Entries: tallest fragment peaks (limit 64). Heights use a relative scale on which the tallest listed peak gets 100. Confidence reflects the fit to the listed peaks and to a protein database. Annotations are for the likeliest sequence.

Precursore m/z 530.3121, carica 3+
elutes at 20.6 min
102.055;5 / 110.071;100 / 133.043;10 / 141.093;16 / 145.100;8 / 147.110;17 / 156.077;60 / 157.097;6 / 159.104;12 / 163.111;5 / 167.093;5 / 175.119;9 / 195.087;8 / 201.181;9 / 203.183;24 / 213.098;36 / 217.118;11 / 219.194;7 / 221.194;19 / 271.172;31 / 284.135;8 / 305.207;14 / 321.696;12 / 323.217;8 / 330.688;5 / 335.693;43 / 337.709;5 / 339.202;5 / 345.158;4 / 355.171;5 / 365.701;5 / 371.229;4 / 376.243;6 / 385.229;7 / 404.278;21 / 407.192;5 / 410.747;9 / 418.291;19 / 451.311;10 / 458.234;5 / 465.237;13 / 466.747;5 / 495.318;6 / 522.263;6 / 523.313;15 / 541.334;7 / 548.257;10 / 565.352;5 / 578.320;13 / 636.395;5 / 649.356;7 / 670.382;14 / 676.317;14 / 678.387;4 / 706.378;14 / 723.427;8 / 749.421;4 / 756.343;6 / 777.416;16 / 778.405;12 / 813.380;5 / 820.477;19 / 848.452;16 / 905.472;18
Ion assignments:
- 110.071: imm. H
- 335.693: b3²⁺
- 271.172: b2²⁺
- 404.278: b1
- 820.477: y5
- 670.382: b3
- 410.747: y5²⁺
- 723.427: y4
- 541.334: b2
- 385.229: b4²⁺
- 636.395: y3
- 102.055: imm. E
Best match: (itraq8)-VHEVPSGK(itraq8)Q, probability 0.98
PTMs: an iTRAQ 8-plex tag on the N-terminus and an iTRAQ 8-plex tag on K8
Calculated mass: 1587.9194 Da
Mass error: -3.1 ppm
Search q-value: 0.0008
Peptide ends: one end was not made by the enzyme
Residues whose order the peaks leave open: G7-Q9

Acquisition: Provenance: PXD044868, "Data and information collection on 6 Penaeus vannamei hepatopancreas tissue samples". The sample comes from Penaeus vannamei. Recorded for this sample: material: hepatopancreas; treatment: white spot syndrome virus infection; time: 12 h post infection. Digested with trypsin. Run on Q Exactive HF.